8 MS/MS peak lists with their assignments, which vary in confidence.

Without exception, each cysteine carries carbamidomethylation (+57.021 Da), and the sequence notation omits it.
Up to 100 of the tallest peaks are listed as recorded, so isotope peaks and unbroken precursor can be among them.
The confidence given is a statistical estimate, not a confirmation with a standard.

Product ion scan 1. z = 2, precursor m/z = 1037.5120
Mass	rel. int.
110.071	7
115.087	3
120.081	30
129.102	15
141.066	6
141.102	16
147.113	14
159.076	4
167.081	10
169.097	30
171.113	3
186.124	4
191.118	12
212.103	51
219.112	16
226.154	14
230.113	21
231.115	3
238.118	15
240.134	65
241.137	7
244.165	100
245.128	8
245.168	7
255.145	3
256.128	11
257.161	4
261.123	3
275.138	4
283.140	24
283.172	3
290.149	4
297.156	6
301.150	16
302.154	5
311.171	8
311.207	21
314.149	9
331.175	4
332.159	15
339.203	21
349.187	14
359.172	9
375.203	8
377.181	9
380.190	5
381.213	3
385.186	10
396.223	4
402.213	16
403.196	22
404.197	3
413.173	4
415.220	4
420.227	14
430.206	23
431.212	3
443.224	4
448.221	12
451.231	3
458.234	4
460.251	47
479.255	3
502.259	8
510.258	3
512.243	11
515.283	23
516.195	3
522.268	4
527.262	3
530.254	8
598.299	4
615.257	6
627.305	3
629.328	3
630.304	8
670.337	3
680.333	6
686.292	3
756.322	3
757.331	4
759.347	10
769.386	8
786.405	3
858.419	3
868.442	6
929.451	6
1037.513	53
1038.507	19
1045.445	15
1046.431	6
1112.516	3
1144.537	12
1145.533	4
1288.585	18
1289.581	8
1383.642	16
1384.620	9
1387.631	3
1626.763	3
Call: GTAFAPAAVGSGSAAVEDGVDPK (almost certain)
Calculated mass: 2073.0015 Da | Precursor mass error: +3.8 ppm | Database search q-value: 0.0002
Labelled peaks:
- y1, 147.113
- y2, 244.165
- y5, 515.283
- y6, 630.304
- y7, 759.347
- y8, 858.419
- y9, 929.451
- y12, 1144.537
- y14, 1288.585
- y18, 1626.763
- b2, 159.076
- b3, 230.113
- b4, 377.181
- b5, 448.221
- b9, 786.405
- y1-H2O, 129.102
- y2-H2O, 226.154
- b2-H2O, 141.066
- b3-H2O, 212.103
- b4-H2O, 359.172
- b5-H2O, 430.206
- b6-H2O, 527.262
- b7-H2O, 598.299
- a4, 349.187
- internal-APA, 240.134
- internal-AFA, 290.149
- internal-VGSG, 301.150
- internal-APAA, 311.171
- internal-PAAV, 339.203
- internal-PAAVG, 396.223
- imm(F), 120.081
- b3 13C, 231.115
- internal-APA 13C, 241.137
- y2 13C, 245.168
- internal-VGSG 13C, 302.154
- b5-H2O 13C, 431.212
- y12 13C, 1145.533
- y14 13C, 1289.581

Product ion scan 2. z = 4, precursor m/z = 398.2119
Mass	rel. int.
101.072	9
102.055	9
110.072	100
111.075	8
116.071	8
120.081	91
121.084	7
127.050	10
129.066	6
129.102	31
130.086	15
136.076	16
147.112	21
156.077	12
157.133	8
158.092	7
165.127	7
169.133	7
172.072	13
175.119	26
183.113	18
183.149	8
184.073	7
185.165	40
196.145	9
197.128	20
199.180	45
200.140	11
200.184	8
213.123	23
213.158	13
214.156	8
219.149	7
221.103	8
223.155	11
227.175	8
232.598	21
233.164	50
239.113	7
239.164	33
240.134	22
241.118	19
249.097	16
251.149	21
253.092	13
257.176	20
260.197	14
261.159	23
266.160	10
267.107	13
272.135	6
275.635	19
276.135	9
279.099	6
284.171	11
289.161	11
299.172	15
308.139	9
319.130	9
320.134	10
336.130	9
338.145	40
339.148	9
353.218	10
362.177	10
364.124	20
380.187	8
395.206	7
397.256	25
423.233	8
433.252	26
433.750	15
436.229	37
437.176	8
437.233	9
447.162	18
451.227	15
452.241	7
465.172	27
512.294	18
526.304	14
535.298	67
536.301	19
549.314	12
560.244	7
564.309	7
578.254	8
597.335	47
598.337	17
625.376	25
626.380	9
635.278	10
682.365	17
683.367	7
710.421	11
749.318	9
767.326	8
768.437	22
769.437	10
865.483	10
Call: EDHTLGNLLAEHLK (highly likely)
Calculated mass: 1588.8209 Da | Precursor mass error: -1.5 ppm | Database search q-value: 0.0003
Labelled peaks:
- y1, 147.112
- y2, 260.197
- y4, 526.304
- y5, 597.335
- y5(2+), 299.172
- y6, 710.421
- b7, 767.326
- y1-H2O, 129.102
- y1-NH3, 130.086
- b3-H2O, 364.124
- b4-H2O, 465.172
- b5-H2O, 578.254
- b6-H2O, 635.278
- b7-H2O, 749.318
- a1, 102.055
- internal-AEH-H2O, 320.134
- internal-AEH, 338.145
- internal-LAEH, 451.227
- imm(H), 110.072
- imm(H) 13C, 111.075
- internal-AEH 13C, 339.148
- y5 13C, 598.337

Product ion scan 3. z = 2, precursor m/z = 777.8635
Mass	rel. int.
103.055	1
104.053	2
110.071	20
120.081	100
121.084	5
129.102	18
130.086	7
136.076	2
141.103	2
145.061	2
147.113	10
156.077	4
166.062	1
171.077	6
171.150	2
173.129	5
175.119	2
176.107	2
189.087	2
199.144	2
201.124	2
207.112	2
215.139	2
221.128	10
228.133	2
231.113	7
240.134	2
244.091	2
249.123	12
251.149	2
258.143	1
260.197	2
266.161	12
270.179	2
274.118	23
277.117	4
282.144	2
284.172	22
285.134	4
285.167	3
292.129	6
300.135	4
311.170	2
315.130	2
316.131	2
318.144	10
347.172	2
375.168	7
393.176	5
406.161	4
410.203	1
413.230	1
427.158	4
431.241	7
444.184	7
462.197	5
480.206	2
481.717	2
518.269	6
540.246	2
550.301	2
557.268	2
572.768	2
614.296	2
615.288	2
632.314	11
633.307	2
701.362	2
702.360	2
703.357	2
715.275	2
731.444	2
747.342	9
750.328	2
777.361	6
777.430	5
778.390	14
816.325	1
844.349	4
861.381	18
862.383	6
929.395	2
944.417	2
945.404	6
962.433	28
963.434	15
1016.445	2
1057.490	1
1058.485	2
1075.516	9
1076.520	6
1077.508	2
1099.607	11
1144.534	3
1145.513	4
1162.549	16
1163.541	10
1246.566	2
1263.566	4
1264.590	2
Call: GSFTSLTNDNSFHK (almost certain)
Calculated mass: 1553.7110 Da | Precursor mass error: +0.9 ppm | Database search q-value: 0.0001
Labelled peaks:
- y1, 147.113
- y2, 284.172
- y3, 431.241
- y4, 518.269
- y5, 632.314
- y6, 747.342
- y7, 861.381
- y8, 962.433
- y8(2+), 481.717
- y9, 1075.516
- y10, 1162.549
- b2, 145.061
- b3, 292.129
- b4, 393.176
- b5, 480.206
- y1-H2O, 129.102
- y1-NH3, 130.086
- y2-H2O, 266.161
- y3-H2O, 413.230
- y5-NH3, 615.288
- y7-NH3, 844.349
- y8-H2O, 944.417
- y8-NH3, 945.404
- y9-NH3, 1058.485
- y10-H2O, 1144.534
- y10-NH3, 1145.513
- y10-H2O(2+), 572.768
- y11-NH3, 1246.566
- b3-H2O, 274.118
- b4-H2O, 375.168
- b5-H2O, 462.197
- internal-TS-H2O, 171.077
- internal-SL-CO, 173.129
- internal-TS, 189.087
- internal-SL, 201.124
- internal-LT, 215.139
- internal-FT-CO, 221.128
- internal-FT-H2O, 231.113
- internal-FT, 249.123
- internal-FH, 285.134
- imm(H), 110.071
- imm(F), 120.081
- imm(F) 13C, 121.084
- y7 13C, 862.383
- y8 13C, 963.434
- y9 13C, 1076.520

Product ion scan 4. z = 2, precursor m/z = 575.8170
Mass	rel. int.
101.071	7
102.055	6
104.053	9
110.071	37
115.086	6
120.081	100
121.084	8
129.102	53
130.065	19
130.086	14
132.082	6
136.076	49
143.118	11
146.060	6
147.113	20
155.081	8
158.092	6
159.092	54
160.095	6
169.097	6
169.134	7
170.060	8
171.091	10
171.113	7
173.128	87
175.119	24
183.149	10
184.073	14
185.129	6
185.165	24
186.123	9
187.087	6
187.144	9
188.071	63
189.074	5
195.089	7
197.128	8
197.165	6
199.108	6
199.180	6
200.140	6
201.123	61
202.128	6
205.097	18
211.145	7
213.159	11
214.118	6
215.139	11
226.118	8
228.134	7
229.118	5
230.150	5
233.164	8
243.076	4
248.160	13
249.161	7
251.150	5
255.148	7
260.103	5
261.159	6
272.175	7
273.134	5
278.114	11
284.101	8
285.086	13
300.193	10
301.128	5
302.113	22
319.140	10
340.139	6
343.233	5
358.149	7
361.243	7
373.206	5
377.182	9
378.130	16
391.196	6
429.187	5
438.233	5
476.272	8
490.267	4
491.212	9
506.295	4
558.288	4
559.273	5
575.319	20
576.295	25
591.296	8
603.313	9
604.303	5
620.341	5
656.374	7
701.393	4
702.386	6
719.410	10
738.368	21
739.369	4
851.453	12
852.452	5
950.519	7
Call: KTIYNVLNW (almost certain)
Calculated mass: 1149.6182 Da | Precursor mass error: +1.0 ppm | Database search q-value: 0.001
Labelled peaks:
- y1, 205.097
- y2, 319.140
- b2, 230.150
- b3, 343.233
- b4, 506.295
- b5, 620.341
- b6, 719.410
- y1-H2O, 187.087
- y2-H2O, 301.128
- y2-NH3, 302.113
- b5-NH3, 603.313
- b6-H2O, 701.393
- b6-NH3, 702.386
- imm(Y), 136.076
- imm(W), 159.092
- imm(W) 13C, 160.095

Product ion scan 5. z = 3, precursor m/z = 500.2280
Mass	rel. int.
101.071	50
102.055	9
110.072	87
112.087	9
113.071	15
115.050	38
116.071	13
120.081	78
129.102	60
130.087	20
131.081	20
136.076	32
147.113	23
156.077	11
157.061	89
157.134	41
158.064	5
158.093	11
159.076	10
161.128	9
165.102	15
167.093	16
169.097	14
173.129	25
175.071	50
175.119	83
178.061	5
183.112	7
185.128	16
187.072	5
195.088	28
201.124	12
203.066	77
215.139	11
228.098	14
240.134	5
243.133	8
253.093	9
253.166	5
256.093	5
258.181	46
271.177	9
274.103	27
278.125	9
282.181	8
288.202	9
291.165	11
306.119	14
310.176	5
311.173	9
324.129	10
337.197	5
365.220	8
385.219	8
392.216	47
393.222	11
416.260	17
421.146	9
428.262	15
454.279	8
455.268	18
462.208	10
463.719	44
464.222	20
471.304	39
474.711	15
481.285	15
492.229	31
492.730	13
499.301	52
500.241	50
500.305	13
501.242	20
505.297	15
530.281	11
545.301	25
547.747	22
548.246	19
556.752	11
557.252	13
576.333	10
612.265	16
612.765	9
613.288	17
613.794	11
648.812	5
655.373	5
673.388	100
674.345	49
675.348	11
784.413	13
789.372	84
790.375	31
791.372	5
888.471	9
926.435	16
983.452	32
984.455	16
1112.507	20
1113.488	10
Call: SDALEGHDEEQIR (almost certain)
Calculated mass: 1497.6696 Da | Precursor mass error: -4.9 ppm | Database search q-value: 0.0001
Labelled peaks:
- y1, 175.119
- y2, 288.202
- y3, 416.260
- y4, 545.301
- y5, 674.345
- y6, 789.372
- y7, 926.435
- y7(2+), 463.719
- y8, 983.452
- y8(2+), 492.229
- y9(2+), 556.752
- y10(2+), 613.288
- y11(2+), 648.812
- b2, 203.066
- b3, 274.103
- y1-NH3, 158.093
- y2-NH3, 271.177
- y9-H2O(2+), 547.747
- b3-H2O, 256.093
- a2, 175.071
- internal-EGH-H2O, 306.119
- internal-EGH, 324.129
- imm(Q), 101.071
- imm(E), 102.055
- imm(H), 110.072
- imm(R-NH3), 112.087
- y7(2+) 13C, 464.222
- y8(2+) 13C, 492.730
- y9-H2O(2+) 13C, 548.246
- y9(2+) 13C, 557.252
- y10(2+) 13C, 613.794
- y5 13C, 675.348
- y6 13C, 790.375
- y6 13C2, 791.372
- y8 13C, 984.455

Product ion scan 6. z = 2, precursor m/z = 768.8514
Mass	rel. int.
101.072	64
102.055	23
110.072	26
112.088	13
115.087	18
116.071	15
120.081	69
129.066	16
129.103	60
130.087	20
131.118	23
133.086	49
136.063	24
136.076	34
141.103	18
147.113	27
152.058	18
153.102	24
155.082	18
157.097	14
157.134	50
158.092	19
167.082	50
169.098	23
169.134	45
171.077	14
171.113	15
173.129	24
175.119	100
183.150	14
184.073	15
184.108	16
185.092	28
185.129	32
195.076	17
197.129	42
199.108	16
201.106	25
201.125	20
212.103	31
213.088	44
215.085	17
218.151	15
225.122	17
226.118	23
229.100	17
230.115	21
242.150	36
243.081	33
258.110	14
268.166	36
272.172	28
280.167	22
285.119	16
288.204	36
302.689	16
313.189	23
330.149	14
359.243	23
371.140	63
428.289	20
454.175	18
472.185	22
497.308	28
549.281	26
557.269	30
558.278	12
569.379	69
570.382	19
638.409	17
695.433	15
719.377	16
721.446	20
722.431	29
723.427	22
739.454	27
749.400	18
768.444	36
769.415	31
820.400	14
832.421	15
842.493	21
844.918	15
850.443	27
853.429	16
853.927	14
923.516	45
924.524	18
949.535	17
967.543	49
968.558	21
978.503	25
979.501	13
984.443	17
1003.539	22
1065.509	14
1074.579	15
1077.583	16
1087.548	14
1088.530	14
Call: [Gln->pyro-Glu]-QMQTPMTS[Phospho]PLAIR (highly likely)
Calculated mass: 1535.6877 Da | Precursor mass error: +0.3 ppm
Labelled peaks:
- y1, 175.119
- y2, 288.204
- y3, 359.243
- y5, 569.379
- y9, 1065.509
- b2, 243.081
- b3, 371.140
- b4, 472.185
- y1-NH3, 158.092
- y6-H3PO4, 638.409
- y7-H3PO4, 739.454
- y7-NH3, 820.400
- y9-H3PO4, 967.543
- b4-H2O, 454.175
- a2, 215.085
- internal-TPM, 330.149
- imm(Q), 101.072
- imm(R-NH3), 112.088
- y5 13C, 570.382

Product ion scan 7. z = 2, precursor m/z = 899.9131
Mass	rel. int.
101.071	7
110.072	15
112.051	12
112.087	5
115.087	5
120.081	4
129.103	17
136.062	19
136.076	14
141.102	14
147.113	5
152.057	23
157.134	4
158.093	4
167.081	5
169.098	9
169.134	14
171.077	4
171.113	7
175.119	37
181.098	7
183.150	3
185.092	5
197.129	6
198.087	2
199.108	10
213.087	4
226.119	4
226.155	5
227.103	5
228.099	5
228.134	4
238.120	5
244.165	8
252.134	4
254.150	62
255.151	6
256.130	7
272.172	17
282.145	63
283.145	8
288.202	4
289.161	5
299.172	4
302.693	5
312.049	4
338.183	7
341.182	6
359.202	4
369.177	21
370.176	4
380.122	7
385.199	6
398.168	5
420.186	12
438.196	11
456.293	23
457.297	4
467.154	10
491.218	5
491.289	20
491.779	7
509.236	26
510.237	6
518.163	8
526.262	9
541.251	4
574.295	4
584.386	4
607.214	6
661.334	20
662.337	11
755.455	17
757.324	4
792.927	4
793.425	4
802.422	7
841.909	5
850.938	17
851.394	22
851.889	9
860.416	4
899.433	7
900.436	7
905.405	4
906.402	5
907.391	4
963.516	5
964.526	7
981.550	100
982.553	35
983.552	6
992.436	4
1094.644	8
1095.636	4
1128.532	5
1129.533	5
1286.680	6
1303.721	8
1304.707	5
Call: [Acetyl]-AS[Phospho]VSS[Phospho]ALPEGNKPALR (highly likely) / [Acetyl]-ASVS[Phospho]S[Phospho]ALPEGNKPALR (less likely)
Too few site-determining ions to place the modification firmly.
Calculated mass: 1797.8063 Da | Precursor mass error: +2.9 ppm | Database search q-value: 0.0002
Labelled peaks for the leading candidate:
- y1, 175.119
- y2, 288.202
- y4, 456.293
- y5, 584.386
- y7, 755.455
- y9, 981.550
- y10, 1094.644
- b3, 380.122
- b4, 467.154
- y1-NH3, 158.093
- y9-NH3, 964.526
- b3-H3PO4, 282.145
- b4-H3PO4, 369.177
- b6-H3PO4, 607.214
- internal-PEGN, 398.168
- internal-PEGNK, 526.262
- imm(R-NH3), 112.087
- y4 13C, 457.297
- y9 13C, 982.553
- y9 13C2, 983.552

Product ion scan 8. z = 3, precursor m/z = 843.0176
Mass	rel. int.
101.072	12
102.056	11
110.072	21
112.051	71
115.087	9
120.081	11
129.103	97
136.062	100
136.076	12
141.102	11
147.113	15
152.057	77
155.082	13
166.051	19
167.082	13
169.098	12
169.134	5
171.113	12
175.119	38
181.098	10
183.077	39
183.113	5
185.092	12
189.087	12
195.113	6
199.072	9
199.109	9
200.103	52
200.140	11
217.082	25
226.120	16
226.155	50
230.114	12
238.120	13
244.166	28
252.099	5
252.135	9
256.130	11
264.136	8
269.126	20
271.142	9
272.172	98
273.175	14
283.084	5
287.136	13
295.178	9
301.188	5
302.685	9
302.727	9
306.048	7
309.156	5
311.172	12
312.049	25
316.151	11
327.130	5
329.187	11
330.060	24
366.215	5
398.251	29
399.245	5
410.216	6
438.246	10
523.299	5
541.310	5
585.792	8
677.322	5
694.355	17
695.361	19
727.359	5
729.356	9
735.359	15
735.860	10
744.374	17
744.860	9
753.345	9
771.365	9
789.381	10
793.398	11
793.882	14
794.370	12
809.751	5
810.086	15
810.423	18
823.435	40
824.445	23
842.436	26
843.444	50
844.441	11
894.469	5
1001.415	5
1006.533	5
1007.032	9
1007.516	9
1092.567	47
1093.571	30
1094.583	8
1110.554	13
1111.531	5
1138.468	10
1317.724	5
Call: AQSEVTQNGVNYHDDDDLSS[Phospho]PR (more likely than not) / AQSEVTQNGVNYHDDDDLS[Phospho]SPR (less likely)
Too few site-determining ions to place the modification firmly.
Labelled peaks for the leading candidate:
- y1, 175.119
- y2, 272.172
- b2, 200.103
- b3, 287.136
- b18(2+), 1001.415
- y5-H3PO4, 541.310
- y7-H3PO4, 771.365
- y10-H3PO4, 1138.468
- b2-NH3, 183.077
- b3-H2O, 269.126
- internal-NGV, 271.142
- internal-SEV, 316.151
- imm(Q), 101.072
- imm(E), 102.056
- imm(H), 110.072
- imm(Y), 136.076
- y2 13C, 273.175

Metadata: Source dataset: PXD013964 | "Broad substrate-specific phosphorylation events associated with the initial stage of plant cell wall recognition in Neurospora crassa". Species sampled: Neurospora crassa. The peptides result from digestion with trypsin. For these measurements the instrument was Q Exactive.